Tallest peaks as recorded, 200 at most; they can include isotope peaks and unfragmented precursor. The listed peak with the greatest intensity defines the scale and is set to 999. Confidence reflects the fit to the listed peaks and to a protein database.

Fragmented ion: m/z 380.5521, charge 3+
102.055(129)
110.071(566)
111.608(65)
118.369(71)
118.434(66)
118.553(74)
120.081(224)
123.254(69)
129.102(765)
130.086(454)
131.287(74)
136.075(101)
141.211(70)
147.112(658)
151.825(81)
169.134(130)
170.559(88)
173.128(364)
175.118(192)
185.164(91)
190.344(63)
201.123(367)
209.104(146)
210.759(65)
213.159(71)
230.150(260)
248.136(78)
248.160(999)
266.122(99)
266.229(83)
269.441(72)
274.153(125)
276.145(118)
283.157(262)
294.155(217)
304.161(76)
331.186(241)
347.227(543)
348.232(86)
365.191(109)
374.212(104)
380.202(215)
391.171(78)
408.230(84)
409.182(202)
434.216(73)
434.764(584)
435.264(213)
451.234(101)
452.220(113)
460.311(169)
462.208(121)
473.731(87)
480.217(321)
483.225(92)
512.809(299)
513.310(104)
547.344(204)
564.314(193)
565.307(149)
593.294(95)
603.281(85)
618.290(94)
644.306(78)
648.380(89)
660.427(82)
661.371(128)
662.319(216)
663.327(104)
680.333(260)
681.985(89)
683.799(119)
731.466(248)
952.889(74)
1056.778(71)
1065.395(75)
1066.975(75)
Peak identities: 248.160 y2 | 129.102 y1-H2O | 147.112 y1 | 434.764 y8^2+ | 110.071 immonium H | 347.227 y3 | 130.086 y1-NH3 | 201.123 LS internal | 173.128 LS-CO internal | 480.217 b5 | 512.809 y10^2+ | 230.150 y2-H2O | 680.333 b7 | 731.466 y7 | 294.155 GVH internal | 662.319 b7-H2O | 435.264 y8^2+ isotope | 547.344 y5 | 409.182 b4 | 460.311 y4 | 209.104 HA internal | 462.208 b5-H2O | 452.220 a5 | 365.191 GVHA internal | 513.310 y10^2+ isotope | 663.327 b7-H2O isotope | 185.164 LV-CO internal | 348.232 y3 isotope | 660.427 y6 | 391.171 b4-H2O | 213.159 LV internal
Leading candidate: N(+0.98)GVHALSLVTK
Probability: 99%
Modifications: deamidation on N1
Explained intensity: 65%
Backbone bonds with an ion: 9 of 10
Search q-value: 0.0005

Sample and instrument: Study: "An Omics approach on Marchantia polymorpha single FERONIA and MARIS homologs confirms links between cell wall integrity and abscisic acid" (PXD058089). Biological source: Marchantia polymorpha. Conditions of this sample: run type: fraction series; material: thallus with rhizoids; pooled conditions: Tak-1, Tak-2, Mpfer-1, Mpmri-1; extract: strong cation exchange fractionation; fraction: SCX fraction 8. Proteins were proteolysed with trypsin. Tandem mass spectra were obtained on Q Exactive Plus by means of HCD fragmentation.